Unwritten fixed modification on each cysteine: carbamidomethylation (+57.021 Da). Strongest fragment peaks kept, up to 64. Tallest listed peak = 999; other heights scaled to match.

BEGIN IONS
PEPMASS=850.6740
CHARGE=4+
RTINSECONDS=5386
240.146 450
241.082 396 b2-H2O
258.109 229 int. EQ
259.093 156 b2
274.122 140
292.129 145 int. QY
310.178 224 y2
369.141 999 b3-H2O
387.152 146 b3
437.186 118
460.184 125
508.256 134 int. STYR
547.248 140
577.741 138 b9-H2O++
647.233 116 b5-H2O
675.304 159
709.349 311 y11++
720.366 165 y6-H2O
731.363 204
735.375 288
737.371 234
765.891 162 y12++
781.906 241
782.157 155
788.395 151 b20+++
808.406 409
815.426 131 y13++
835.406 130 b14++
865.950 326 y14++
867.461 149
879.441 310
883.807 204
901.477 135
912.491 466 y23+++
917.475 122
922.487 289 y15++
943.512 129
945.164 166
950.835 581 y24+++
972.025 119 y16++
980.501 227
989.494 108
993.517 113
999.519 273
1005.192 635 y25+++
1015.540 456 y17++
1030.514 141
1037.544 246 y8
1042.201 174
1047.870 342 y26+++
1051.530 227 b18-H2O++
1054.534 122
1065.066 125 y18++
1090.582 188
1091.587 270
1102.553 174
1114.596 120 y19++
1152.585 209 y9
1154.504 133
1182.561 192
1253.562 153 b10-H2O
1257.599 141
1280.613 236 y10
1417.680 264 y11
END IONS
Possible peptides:
#1 EEQYN[Deamidated]STYRVVSVLTVLHQDWLNGKEYK (confidence 95%)
Modified residues: deamidation on N5 | Elemental formula: C153H231N39O49 | Precursor error: -3.3 ppm | Matched intensity: 58% | Bonds covered: 17 of 27 | Precursor neutral mass: 3398.667 Da | Order not fixed by the main ion series: S6-R9, W21-E26, Y27-K28

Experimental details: The biological source of the sample is Homo sapiens. Sample conditions: material: lung tissue; clinical group: lung adenocarcinoma tumor; method: nanoLC-MS/MS, Q Exactive Plus, data-dependent, label-free. Cleavage enzyme: trypsin. Fragmentation | HCD.